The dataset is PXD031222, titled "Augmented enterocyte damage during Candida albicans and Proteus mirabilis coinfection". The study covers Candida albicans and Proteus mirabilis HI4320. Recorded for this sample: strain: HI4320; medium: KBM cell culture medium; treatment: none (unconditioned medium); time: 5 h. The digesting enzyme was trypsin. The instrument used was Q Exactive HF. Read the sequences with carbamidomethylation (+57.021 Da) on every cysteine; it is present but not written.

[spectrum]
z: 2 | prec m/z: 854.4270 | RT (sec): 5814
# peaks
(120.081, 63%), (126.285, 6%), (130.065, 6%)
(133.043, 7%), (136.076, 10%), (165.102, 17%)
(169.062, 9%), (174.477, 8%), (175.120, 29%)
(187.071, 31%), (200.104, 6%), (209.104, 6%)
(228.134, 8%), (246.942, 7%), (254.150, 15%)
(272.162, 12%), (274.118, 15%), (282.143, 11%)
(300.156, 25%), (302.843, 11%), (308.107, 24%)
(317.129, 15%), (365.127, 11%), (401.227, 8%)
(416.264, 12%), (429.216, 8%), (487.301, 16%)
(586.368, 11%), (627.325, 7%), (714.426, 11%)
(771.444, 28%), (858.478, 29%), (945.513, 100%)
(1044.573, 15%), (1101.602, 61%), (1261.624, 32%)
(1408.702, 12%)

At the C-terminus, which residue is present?
Residue: arginine (R).

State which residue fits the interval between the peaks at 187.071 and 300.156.
Taking the difference yields 113.085, in agreement with leucine or isoleucine (L/I), residue mass 113.084.

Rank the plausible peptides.
* EGIFCGVSSGGAVAGAIR 0.99

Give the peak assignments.
120.081 → immonium F
133.043 → immonium C(cam)
169.062 → b2-H2O
175.120 → y1
187.071 → b2
200.104 → int AGA
228.134 → int GAV
272.162 → a3
282.143 → b3-H2O
300.156 → b3
308.107 → int FC
317.129 → int CGV
365.127 → int FCG
416.264 → y4
429.216 → b4-H2O
487.301 → y5
586.368 → y6
714.426 → y8
771.444 → y9
858.478 → y10
945.513 → y11
1044.573 → y12
1101.602 → y13
1261.624 → y14
1408.702 → y15

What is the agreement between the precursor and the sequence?
m/z (calc) = 854.4278; error = -0.9 ppm.

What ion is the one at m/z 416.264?
m/z: 416.264 | Ion: y4 | Description: the last 4 residues (GAIR), charge 1+

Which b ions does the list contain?
b2 and b3.

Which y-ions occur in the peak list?
y1, y4, y5, y6, y8, y9, y10, y11, y12, y13, y14 and y15.